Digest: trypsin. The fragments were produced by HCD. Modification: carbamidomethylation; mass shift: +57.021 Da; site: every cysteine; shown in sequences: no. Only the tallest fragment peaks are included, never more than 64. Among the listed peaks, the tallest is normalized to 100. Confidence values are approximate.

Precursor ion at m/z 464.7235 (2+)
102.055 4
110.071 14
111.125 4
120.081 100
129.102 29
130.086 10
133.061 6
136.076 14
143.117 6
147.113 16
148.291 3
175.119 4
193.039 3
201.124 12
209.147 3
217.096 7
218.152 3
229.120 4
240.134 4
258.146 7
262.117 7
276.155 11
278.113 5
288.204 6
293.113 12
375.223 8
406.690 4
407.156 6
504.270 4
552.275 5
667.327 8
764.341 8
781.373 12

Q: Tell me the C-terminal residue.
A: Lysine, K.

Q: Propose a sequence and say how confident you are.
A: FNYEVEK
Reliability: 0.99
Also possible: none in contention

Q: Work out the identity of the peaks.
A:
102.055 → immonium E
120.081 → immonium F
129.102 → y1-H2O
130.086 → y1-NH3
136.076 → immonium Y
147.113 → y1
201.124 → int. EV-CO
229.120 → int. EV
258.146 → y2-H2O
262.117 → b2
276.155 → y2
278.113 → int. NY
293.113 → int. YE
375.223 → y3
407.156 → int. NYE
504.270 → y4
667.327 → y5
764.341 → y6-NH3
781.373 → y6

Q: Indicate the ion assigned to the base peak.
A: Peak m/z 120.081 -> immonium F: the immonium ion of phenylalanine.

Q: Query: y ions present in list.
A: y1, y2, y3, y4, y5 and y6.

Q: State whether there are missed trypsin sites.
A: The peptide contains none.

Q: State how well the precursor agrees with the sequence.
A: The calculated value is m/z 464.7242, and the resulting error is -1.5 ppm.